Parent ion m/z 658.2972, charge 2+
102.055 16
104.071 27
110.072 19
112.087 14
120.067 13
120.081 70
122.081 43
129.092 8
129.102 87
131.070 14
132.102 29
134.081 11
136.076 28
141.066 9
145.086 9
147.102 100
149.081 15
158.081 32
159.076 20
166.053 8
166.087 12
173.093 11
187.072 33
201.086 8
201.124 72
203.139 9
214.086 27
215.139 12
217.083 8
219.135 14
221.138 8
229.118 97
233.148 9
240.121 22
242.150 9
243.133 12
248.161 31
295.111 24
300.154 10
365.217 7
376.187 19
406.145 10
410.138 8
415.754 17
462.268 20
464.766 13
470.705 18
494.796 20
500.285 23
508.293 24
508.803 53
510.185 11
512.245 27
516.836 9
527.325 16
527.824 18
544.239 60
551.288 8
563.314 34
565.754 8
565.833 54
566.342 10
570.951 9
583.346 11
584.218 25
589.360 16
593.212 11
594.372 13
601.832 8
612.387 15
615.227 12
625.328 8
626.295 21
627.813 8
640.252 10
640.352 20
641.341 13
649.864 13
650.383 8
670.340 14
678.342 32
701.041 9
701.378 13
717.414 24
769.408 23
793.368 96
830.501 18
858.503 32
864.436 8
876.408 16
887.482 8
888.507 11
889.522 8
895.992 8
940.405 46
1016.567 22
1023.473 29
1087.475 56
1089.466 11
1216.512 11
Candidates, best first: {"VEFM[Oxidation]DDTSRSI": "99%"}
Elemental formula: C54H86N14O22S
Monoisotopic mass: 1314.5762 Da
Mass error: +2.8 ppm
Intensity explained: 35%
Cleavages seen: 9 of 10
Taxon: Homo sapiens
Peak labels: {"132.102": "y1", "219.135": "y2", "462.268": "y4", "563.314": "y5", "678.342": "y6", "793.368": "y7", "940.405": "y8", "470.705": "y8^2", "1087.475": "y9", "544.239": "y9^2", "1216.512": "y10", "229.118": "b2", "376.187": "b3", "876.408": "y8-CH4SO", "1023.473": "y9-CH4SO", "201.124": "a2", "626.295": "p-CH4SO^2", "410.138": "internal FM[Oxidation]D", "102.055": "E immonium", "112.087": "R-NH3 immonium", "120.081": "F immonium"}

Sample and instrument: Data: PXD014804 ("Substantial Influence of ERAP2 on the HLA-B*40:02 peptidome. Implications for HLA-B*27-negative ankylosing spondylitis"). The analysed material came from Homo sapiens. The sample: strain: HMy2.C1R transfected with HLA-B*40:02; material: B lymphoblastoid cells; extract: HLA class I-bound peptides (W6/32 immunoaffinity, acid elution). Digestion enzyme: none used. Mass spectrometer: Q Exactive. Fragmentation method: HCD.